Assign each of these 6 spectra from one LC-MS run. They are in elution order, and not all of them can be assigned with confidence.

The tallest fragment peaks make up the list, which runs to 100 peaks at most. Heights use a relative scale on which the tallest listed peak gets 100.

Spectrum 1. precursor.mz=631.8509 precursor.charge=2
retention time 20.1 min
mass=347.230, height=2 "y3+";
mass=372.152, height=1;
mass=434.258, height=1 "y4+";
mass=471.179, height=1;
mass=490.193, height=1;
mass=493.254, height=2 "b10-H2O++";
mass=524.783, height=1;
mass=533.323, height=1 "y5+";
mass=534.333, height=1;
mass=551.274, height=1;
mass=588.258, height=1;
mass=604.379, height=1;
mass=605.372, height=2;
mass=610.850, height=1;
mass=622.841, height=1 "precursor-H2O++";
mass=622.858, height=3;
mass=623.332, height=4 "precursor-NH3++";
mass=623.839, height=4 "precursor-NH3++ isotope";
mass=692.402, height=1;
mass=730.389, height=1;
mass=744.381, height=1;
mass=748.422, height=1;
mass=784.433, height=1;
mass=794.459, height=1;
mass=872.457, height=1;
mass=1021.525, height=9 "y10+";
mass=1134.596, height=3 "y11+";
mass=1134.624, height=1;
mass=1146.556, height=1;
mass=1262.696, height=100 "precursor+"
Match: KIDNTSAVSSIK (low) or KIDNTSAVSSLK (low)

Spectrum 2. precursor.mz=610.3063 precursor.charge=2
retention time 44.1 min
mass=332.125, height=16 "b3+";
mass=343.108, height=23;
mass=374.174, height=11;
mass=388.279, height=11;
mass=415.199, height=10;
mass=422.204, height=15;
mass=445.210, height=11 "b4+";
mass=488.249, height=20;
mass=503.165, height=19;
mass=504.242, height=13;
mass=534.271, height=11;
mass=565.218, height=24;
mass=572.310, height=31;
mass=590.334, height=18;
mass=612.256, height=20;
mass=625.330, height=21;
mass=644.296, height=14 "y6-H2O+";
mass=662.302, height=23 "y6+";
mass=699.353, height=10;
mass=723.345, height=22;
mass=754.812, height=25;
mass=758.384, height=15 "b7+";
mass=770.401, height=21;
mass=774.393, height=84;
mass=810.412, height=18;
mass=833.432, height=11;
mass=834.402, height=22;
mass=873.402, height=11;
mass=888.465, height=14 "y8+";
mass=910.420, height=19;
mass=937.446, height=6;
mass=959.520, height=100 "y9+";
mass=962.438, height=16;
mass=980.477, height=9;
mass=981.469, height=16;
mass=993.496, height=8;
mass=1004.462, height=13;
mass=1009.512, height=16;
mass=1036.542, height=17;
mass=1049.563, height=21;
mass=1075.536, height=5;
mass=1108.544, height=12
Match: MEAILEASEAR (very high)

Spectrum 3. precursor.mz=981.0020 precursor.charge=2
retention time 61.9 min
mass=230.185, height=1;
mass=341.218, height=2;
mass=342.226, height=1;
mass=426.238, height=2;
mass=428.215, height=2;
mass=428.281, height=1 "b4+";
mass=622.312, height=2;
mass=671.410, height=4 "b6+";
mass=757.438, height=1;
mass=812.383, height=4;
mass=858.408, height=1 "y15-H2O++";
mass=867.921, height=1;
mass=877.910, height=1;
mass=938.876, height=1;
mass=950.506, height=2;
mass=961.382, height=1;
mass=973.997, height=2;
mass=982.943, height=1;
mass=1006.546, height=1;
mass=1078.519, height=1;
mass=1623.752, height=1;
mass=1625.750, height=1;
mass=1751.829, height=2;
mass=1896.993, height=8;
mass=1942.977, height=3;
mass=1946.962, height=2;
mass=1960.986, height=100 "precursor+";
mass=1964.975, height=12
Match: KVTVDKFEASAGWFM[Oxidation]TK (low)

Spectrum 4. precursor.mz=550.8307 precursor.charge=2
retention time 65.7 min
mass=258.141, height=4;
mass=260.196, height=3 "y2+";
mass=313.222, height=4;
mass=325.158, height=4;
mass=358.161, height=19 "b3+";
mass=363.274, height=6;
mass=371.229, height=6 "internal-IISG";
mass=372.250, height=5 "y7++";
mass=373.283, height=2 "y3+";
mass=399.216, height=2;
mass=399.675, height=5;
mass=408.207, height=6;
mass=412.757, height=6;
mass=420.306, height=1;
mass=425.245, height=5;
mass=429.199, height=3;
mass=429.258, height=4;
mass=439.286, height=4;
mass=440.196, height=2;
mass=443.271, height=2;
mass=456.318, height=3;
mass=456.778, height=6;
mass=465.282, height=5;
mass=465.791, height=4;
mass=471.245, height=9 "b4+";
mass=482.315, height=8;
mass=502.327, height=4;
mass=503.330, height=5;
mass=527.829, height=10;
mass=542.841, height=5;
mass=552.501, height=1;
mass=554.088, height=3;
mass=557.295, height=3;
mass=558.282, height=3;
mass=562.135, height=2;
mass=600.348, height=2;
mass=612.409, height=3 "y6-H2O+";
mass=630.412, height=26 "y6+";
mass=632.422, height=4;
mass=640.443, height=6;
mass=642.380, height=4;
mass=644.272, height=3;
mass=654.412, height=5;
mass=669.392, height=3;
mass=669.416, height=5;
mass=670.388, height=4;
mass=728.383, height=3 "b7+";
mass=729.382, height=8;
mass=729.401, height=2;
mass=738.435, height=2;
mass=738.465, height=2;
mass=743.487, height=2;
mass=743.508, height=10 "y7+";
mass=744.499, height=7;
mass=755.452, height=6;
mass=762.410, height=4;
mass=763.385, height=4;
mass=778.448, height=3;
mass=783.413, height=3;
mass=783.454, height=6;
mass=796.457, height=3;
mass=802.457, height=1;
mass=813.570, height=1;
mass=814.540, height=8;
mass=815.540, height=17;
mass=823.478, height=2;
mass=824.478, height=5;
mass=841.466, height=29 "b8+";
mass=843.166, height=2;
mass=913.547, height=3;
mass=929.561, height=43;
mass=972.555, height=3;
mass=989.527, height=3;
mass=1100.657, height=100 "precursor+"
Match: EDLIISGLLK (moderate)

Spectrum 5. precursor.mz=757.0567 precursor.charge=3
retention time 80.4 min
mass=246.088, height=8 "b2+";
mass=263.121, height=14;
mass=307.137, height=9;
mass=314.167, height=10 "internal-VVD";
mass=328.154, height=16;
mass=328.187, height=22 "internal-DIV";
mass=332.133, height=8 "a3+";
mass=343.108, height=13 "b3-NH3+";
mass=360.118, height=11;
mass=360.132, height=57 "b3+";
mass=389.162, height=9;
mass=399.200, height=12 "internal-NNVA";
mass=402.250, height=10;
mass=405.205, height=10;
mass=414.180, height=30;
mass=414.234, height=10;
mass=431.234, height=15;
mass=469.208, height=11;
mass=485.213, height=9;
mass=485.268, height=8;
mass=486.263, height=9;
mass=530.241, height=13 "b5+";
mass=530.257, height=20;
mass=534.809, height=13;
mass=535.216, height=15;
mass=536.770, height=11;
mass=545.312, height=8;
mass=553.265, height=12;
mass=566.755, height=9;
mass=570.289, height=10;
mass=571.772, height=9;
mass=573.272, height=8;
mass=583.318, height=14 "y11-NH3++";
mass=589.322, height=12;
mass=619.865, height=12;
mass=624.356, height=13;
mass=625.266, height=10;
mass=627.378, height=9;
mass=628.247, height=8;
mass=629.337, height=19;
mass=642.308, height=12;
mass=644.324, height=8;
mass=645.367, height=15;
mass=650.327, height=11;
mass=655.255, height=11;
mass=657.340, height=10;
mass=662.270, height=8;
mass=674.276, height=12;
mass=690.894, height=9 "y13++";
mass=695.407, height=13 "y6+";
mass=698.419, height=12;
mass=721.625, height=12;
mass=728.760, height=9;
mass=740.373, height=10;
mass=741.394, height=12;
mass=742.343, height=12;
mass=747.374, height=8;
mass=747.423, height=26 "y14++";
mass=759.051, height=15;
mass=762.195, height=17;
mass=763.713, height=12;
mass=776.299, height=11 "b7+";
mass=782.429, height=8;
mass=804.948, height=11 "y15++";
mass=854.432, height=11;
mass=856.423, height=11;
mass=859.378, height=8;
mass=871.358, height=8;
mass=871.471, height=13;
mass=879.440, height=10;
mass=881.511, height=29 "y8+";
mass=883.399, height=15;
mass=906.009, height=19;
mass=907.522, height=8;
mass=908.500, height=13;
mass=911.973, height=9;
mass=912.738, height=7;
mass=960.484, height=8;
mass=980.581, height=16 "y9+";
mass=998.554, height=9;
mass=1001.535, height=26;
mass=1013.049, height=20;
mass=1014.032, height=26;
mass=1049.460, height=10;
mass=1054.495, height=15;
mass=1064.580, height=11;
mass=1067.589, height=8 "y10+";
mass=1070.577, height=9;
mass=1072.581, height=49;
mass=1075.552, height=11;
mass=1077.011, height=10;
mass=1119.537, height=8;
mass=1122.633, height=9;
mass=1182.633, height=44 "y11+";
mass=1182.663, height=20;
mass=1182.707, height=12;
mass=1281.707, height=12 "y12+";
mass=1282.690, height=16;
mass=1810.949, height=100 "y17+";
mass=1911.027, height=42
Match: MNNVAMDIVVDSVSVATTFKK (very high)

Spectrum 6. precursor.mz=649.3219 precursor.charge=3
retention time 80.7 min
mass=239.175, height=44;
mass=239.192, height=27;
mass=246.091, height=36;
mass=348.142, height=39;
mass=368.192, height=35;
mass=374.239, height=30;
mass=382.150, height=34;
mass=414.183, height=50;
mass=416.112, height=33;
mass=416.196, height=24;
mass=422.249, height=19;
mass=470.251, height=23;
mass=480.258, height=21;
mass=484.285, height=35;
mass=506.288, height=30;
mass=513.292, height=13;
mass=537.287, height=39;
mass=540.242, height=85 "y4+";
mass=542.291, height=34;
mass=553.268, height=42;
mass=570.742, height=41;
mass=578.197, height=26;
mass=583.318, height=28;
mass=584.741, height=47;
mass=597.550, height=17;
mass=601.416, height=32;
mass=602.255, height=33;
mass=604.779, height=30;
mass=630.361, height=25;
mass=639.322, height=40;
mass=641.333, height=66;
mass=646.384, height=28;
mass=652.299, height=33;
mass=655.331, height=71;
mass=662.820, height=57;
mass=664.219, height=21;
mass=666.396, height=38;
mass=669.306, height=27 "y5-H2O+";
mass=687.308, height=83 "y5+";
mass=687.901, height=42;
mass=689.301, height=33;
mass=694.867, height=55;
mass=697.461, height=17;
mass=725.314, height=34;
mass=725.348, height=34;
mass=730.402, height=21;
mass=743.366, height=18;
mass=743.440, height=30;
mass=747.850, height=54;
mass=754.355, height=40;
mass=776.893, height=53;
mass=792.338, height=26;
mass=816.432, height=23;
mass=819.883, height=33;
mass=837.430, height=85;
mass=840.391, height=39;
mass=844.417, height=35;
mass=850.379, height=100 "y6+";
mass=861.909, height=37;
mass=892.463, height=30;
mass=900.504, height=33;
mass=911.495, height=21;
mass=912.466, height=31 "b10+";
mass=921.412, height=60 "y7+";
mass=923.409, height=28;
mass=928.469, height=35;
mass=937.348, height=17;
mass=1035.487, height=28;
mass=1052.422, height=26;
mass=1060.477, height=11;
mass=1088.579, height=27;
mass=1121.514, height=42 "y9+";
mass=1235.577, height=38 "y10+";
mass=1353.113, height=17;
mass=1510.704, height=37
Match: GLPAAGLMNSLAYFDSYR (high)

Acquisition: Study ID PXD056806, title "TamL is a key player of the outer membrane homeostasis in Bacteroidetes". The sample originates from Flavobacterium johnsoniae. Sample conditions: medium: CYE medium. Protein digestion was performed with trypsin. Measured on timsTOF Pro.